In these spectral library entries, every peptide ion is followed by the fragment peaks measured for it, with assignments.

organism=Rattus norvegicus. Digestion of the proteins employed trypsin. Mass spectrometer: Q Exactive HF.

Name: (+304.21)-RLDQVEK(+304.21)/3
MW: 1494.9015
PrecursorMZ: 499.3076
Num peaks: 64
230.170 4
231.161 2 b1++
233.180 3
305.214 5 intact tag
388.288 3
451.320 11 y1+
528.290 3
529.290 8
557.373 4 b2-NH3+
562.352 3 y2-H2O+
580.362 16 y2+
617.441 5
672.400 9 b3-NH3+
679.431 6 y3+
689.426 57 b3+
789.479 2 y4-H2O+
790.463 5 y4-NH3+
800.458 10 b4-NH3+
807.488 10 y4+
817.484 10 b4+
837.572 2
840.585 2
885.461 4
887.565 9
888.558 5 a5+
889.472 2
899.527 3 b5-NH3+
903.469 2
905.479 3
907.480 3
916.551 3 b5+
1017.600 6 a6+
1028.569 2 b6-NH3+
1035.600 2 y6+
1045.595 15 b6+
1063.604 23
1085.577 2
1091.595 3
1103.602 7
1109.621 7
1145.609 3
1156.608 11
1164.635 15
1173.636 15
1175.634 47
1179.656 9
1181.657 25
1183.664 18
1184.665 19
1191.703 13
1202.629 17
1209.654 7
1211.657 5
1212.657 6
1263.736 9
1266.745 9
1305.745 2
1317.749 11
1320.759 11
1334.770 82
1338.782 100
1363.766 5
1366.777 8
1495.908 61 prec+
P(correct): 99%

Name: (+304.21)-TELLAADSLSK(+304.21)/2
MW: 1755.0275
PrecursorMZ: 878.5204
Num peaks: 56
110.071 4
159.092 1
179.170 1
230.170 6
232.177 2
233.180 5
305.214 6 intact tag
323.225 2
380.227 2
388.288 3
406.262 6 b1+
451.320 12 y1+
507.310 2 a2+
535.305 12 b2+
538.352 11 y2+
620.394 3 a3+
622.389 3
648.389 18 b3+
651.436 4 y3+
733.478 3 a4+
738.468 18 y4+
759.449 1
761.473 21 b4+
763.394 1
765.406 2
832.510 16 b5+
838.442 1
853.495 9 y5+
903.547 8 b6+
924.532 12 y6+
995.569 15 y7+
1018.574 17 b7+
1087.597 2 b8-H2O+
1105.607 7 b8+
1108.654 8 y8+
1190.700 1 a9+
1200.680 4 b9-H2O+
1218.691 4 b9+
1221.739 4 y9+
1287.713 1 b10-H2O+
1304.538 1
1305.723 4 b10+
1323.734 1
1350.782 4 y10+
1361.562 1
1451.828 3
1457.788 1
1523.863 3
1526.871 3
1576.883 5
1580.897 4
1594.898 42
1598.910 33
1625.900 1
1738.024 6
1756.035 100 prec+
P(correct): 99%